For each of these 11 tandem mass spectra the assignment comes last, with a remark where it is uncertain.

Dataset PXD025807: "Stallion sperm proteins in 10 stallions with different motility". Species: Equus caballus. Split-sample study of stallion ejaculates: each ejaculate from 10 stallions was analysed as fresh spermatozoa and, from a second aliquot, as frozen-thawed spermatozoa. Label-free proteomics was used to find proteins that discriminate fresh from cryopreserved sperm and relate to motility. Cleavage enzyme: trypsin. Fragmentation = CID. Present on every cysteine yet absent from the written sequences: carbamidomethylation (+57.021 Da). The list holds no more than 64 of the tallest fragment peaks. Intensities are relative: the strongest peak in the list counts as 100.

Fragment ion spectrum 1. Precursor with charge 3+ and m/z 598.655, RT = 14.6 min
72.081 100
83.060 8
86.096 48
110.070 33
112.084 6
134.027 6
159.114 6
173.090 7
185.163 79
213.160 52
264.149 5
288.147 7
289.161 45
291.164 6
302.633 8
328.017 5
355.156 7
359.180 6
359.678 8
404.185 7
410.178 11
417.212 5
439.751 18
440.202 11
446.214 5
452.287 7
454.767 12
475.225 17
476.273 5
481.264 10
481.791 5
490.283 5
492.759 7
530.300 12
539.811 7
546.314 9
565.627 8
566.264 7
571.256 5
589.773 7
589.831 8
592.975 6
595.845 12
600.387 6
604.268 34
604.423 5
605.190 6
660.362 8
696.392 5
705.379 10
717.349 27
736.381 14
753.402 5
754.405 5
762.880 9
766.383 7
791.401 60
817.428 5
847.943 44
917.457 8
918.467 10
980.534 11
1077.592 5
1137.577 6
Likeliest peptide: VLGDAGHKVTVLEADNR
Confidence in the match: 99%
Modifications: none
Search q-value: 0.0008
From protein: L-amino-acid oxidase (IL4I1, A0A5F5PJ15)
Organism: Equus caballus
Interpreted peaks: 72.08 is imm(V) | 185.16 is a2 | 791.40 is y15^2 | 213.16 is b2 | 86.10 is imm(L/I) | 289.16 is y2 | 847.94 is y16^2 | 604.27 is y5 | 110.07 is imm(H) | 717.35 is y6 | 475.23 is y4 | 595.85 is b12^2 | 530.30 is b11-18^2 | 481.26 is b10-17^2 | 705.38 is y13^2 | 762.88 is y14^2 | 565.63 is y16^3 | 302.63 is y5^2 | 660.36 is b13^2 | 917.46 is y8 | 404.19 is y3 | 359.18 is y6^2 | 592.98 is p-17^3 | 1077.59 is b11 | 753.40 is b15^2

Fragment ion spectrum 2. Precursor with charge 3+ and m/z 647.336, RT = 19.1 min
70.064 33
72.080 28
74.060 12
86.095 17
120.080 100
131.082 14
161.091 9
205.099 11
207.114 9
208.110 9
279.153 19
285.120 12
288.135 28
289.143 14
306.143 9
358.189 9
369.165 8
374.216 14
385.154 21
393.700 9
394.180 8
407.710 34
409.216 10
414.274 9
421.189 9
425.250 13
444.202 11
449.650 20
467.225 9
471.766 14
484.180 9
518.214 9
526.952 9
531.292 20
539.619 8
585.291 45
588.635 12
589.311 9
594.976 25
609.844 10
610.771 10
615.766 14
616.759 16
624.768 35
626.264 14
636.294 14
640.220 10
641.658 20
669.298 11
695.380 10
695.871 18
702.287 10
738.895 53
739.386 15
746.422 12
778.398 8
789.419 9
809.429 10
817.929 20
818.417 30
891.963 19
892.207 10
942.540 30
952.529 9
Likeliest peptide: ASFGTSGNYIPVSELNRK
Confidence in the match: 90%
Modifications: none
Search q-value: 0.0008
From protein: Cylicin N-terminal domain-containing protein (LOC100062681, A0A3Q2IFN4)
Organism: Equus caballus
Interpreted peaks: 120.08 is imm(F) | 738.90 is y13^2 | 70.06 is imm(P) | 942.54 is y8 | 72.08 is imm(V) | 288.14 is b3-18 | 817.93 is y15^2 | 641.66 is p-17^3 | 86.10 is imm(L/I) | 471.77 is y8^2 | 131.08 is a2 | 746.42 is y6 | 74.06 is y1^2 | 609.84 is y10^2 | 809.43 is y15-17^2 | 695.38 is y12^2 | 789.42 is y14^2 | 306.14 is b3

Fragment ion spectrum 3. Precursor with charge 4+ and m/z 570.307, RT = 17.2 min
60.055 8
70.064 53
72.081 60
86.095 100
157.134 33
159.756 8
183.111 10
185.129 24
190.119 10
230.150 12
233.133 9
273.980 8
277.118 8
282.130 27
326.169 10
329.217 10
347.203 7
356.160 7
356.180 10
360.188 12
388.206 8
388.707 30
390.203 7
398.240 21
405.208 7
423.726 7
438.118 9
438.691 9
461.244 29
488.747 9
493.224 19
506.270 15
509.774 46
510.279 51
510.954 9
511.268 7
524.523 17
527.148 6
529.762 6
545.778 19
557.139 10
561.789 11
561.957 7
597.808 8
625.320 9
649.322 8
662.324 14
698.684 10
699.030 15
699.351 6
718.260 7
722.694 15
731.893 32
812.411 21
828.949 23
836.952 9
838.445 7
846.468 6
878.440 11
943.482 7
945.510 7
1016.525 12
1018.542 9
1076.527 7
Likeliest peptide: IAPEQHAVLVSDPPLSPHTNR
Confidence in the match: 90%
Modifications: none
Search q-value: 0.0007
From protein: Actin-like protein 7A (ACTL7A, F6R304)
Organism: Equus caballus
Interpreted peaks: 86.10 is imm(L/I) | 72.08 is imm(V) | 70.06 is imm(P) | 510.28 is y9^2 iso1 | 509.77 is y9^2 | 157.13 is a2 | 461.24 is y8^2 | 185.13 is b2 | 662.32 is PEQHAV internal | 356.18 is y6^2 | 1018.54 is y9 | 390.20 is y3 | 423.73 is b8^2

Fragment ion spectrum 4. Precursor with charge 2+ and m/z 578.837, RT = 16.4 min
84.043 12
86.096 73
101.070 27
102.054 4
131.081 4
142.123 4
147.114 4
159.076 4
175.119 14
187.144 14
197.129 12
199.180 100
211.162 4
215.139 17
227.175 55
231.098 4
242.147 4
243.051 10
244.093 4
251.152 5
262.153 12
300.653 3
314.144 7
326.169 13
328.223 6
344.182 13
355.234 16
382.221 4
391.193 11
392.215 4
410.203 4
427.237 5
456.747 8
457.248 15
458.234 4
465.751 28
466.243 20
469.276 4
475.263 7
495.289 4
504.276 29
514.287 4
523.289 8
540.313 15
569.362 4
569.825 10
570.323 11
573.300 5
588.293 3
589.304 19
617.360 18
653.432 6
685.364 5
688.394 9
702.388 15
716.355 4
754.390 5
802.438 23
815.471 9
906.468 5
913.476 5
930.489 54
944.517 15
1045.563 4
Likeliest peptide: LIQNAIIESR
Confidence in the match: 99%
Modifications: none
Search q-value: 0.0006
Interpreted peaks: 199.18 is a2 | 86.10 is imm(L/I) | 227.18 is b2 | 930.49 is y8 | 504.28 is y4 | 465.75 is y8^2 | 101.07 is imm(Q) | 802.44 is y7 | 617.36 is y5 | 355.23 is b3 | 540.31 is b5 | 175.12 is y1 | 84.04 is imm(E-18) | 262.15 is y2 | 391.19 is y3 | 570.32 is p-17^2 | 569.83 is p-18^2 | 688.39 is y6 | 523.29 is b5-17 | 456.75 is y8-18^2 | 314.14 is QNA internal | 913.48 is y8-17 | 469.28 is b4 | 102.05 is imm(E) | 242.15 is IQ internal
Looks chimeric with: LTELLNSNVR/2 at m/z 579.83, with 215.14 is b2 | 344.18 is b3 | 475.26 is y4 | 589.30 is y5 | 702.39 is y6 | 815.47 is y7 | 944.52 is y8 | 1045.56 is y9

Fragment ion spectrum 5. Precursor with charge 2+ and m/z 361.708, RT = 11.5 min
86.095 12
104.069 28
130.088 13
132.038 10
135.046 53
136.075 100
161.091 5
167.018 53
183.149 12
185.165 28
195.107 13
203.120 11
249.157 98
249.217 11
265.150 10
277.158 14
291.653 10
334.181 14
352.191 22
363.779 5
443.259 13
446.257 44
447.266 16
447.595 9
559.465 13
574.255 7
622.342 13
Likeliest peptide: GLYLASV
Confidence in the match: 60%
Not ruled out: something else [40%]
Interpreted peaks: 136.08 is imm(Y) | 447.27 is b4 | 334.18 is b3 | 86.10 is imm(L/I)

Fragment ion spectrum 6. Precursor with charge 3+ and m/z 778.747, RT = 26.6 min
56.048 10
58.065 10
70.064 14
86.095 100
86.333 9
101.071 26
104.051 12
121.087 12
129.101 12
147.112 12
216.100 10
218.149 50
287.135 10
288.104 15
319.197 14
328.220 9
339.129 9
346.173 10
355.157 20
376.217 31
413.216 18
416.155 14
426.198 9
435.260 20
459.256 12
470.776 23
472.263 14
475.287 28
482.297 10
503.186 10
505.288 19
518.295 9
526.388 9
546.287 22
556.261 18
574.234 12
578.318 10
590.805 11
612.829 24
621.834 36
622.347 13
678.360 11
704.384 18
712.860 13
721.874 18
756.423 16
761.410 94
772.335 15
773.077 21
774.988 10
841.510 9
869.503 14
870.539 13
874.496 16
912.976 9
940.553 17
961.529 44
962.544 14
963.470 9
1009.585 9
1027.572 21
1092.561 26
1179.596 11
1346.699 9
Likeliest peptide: TPFISPLLASQSMSIGTQVGTAK
Confidence in the match: 98%
Modifications: none
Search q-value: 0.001
From protein: Acrosin-binding protein (ACRBP, A0A9L0R2I4)
Organism: Equus caballus
Interpreted peaks: 86.10 is imm(L/I) | 761.41 is y8 | 218.15 is y2 | 961.53 is y10 | 376.22 is y4 | 475.29 is y5 | 1092.56 is y11 | 101.07 is imm(Q) | 546.29 is b5 | 773.08 is p-17^3 | 1027.57 is b10 | 704.38 is y7 | 940.55 is b9 | 756.42 is b7 | 874.50 is y9 | 472.26 is y10-18^2 | 869.50 is b8 | 70.06 is imm(P) | 319.20 is y3 | 129.10 is y1-18 | 104.05 is imm(M) | 147.11 is y1 | 459.26 is b4 | 1179.60 is y12 | 287.14 is ASQ internal | 346.17 is b3 | 482.30 is PLLAS internal | 841.51 is a8 | 518.30 is a5

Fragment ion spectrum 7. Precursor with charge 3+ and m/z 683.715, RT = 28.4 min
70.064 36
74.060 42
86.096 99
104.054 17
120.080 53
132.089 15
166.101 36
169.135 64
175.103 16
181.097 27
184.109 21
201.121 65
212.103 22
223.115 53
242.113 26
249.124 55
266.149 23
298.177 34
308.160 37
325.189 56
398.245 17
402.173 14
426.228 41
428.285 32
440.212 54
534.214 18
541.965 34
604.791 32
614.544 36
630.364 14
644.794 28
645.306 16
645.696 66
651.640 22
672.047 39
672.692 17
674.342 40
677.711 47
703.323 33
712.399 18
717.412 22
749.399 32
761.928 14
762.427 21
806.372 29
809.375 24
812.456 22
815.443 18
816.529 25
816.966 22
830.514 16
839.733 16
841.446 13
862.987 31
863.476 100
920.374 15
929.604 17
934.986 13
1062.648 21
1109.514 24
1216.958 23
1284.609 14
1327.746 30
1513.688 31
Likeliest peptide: NPLTTVEDSYLFKLPALK
Confidence in the match: 99%
Modifications: none
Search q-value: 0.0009
From protein: LRRC37A/B like protein 1 C-terminal domain-containing protein (LOC100063851, A0A9L0T5T2)
Organism: Equus caballus
Interpreted peaks: 86.10 is imm(L/I) | 645.70 is y17^3 | 325.19 is b3 | 120.08 is imm(F) | 677.71 is p-18^3 | 74.06 is y1^2 | 426.23 is b4 | 308.16 is b3-17 | 70.06 is imm(P) | 428.29 is y4 | 862.99 is y15^2 | 816.53 is y7 | 212.10 is b2 | 812.46 is y14^2 | 184.11 is a2 | 762.43 is y13^2 iso1 | 712.40 is y12^2 | 929.60 is y8 | 761.93 is y13^2

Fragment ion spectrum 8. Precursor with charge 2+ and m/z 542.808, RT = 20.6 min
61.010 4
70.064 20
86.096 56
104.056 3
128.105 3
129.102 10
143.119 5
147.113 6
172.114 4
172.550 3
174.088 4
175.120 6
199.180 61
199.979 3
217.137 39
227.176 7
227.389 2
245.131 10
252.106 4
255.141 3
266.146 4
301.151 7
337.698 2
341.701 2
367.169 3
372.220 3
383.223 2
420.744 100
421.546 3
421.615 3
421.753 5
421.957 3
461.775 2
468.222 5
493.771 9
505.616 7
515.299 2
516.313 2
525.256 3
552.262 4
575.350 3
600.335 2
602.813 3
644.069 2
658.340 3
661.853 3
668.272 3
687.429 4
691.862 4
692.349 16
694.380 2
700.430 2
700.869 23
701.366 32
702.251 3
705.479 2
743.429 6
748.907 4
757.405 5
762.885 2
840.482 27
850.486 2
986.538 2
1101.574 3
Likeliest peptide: MIPPADSLLK
Confidence in the match: 90%
Modifications: none
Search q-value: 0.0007
From protein: Axonemal dynein light intermediate polypeptide 1 (DNALI1, F7DKP4)
Organism: Equus caballus
Interpreted peaks: 420.74 is y8^2 | 199.18 is LL-28 internal | 86.10 is imm(L/I) | 217.14 is a2 | 840.48 is y8 | 70.06 is imm(P) | 245.13 is b2 | 129.10 is y1-18 | 227.18 is LL internal | 743.43 is y7 | 147.11 is y1 | 372.22 is y7^2

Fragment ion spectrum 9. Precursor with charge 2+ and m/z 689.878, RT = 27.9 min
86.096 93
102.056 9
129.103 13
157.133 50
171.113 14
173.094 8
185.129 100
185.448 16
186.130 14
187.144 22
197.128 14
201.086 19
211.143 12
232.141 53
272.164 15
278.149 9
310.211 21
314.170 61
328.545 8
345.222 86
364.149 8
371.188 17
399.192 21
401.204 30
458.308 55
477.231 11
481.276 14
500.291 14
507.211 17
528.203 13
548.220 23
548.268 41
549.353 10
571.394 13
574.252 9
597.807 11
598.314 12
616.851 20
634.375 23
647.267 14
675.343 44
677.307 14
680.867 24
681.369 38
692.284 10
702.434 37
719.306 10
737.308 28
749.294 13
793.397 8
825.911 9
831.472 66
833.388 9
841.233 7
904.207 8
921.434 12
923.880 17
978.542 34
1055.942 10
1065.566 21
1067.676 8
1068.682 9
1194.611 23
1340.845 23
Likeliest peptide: LAESFEMLILGR
Confidence in the match: 99%
Modifications: none
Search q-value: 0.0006
From protein: Solute carrier family 2, facilitated glucose transporter member 3 (SLC2A3, A0A9L0RYT5)
Organism: Equus caballus
Interpreted peaks: 185.13 is b2 | 86.10 is imm(L/I) | 345.22 is y3 | 831.47 is y7 | 314.17 is b3 | 458.31 is y4 | 232.14 is y2 | 157.13 is a2 | 548.27 is b5 | 681.37 is p-17^2 | 702.43 is y6 | 978.54 is y8 | 401.20 is b4 | 680.87 is p-18^2 | 1194.61 is y10 | 1065.57 is y9 | 201.09 is AE internal | 677.31 is b6 | 171.11 is LG internal | 186.13 is b2 iso1 | 571.39 is y5 | 598.31 is y10^2 iso1 | 921.43 is b8 | 597.81 is y10^2 | 364.15 is ESF internal

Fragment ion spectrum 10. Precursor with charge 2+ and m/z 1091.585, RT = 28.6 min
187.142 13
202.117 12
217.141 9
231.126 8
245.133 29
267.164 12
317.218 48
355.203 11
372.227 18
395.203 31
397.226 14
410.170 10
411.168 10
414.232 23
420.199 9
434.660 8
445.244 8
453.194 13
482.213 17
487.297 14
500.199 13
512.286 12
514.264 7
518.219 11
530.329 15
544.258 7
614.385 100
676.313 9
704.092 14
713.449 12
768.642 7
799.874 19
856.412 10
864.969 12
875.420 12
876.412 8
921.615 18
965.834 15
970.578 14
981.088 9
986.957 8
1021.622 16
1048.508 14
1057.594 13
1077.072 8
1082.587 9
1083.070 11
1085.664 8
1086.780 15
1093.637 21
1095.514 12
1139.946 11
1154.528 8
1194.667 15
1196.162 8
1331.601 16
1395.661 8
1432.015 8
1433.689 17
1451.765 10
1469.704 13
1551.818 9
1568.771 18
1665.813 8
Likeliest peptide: MLISSEDVLHSWAVPSLGLK
Confidence in the match: 99%
Modifications: none
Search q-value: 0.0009
Interpreted peaks: 614.39 is y6 | 317.22 is y3 | 245.13 is b2 | 1568.77 is b14 | 482.21 is HSWA internal | 1194.67 is y11 | 970.58 is y9 | 1469.70 is b13 | 1057.59 is y10 | 713.45 is y7 | 875.42 is b8 | 1083.07 is p-17^2 | 217.14 is a2 | 1082.59 is p-18^2 | 1665.81 is b15 | 445.24 is b4 | 514.26 is b5-18

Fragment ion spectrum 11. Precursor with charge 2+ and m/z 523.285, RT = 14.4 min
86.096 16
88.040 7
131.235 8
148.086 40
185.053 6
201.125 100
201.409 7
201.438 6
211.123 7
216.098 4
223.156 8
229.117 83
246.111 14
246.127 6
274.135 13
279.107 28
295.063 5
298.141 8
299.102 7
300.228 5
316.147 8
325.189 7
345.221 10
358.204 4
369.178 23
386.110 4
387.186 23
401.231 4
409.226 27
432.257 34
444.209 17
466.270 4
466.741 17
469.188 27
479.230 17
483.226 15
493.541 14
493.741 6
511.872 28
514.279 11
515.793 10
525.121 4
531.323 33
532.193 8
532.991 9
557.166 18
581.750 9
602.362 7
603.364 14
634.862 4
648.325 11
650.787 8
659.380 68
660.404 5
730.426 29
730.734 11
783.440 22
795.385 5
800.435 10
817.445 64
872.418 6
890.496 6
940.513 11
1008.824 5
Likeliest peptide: DLSAGAVSAVR
Confidence in the match: 99%
Modifications: none
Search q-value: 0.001
Interpreted peaks: 201.13 is a2 | 229.12 is b2 | 659.38 is y7 | 817.45 is y9 | 432.26 is y4 | 531.32 is y5 | 730.43 is y8 | 409.23 is y9^2 | 387.19 is b4 | 369.18 is b4-18 | 444.21 is b5 | 86.10 is imm(L/I) | 514.28 is p-18^2 | 345.22 is y3 | 800.44 is y9-17 | 316.15 is b3 | 298.14 is b3-18 | 88.04 is a1 | 602.36 is y6 | 216.10 is SAG internal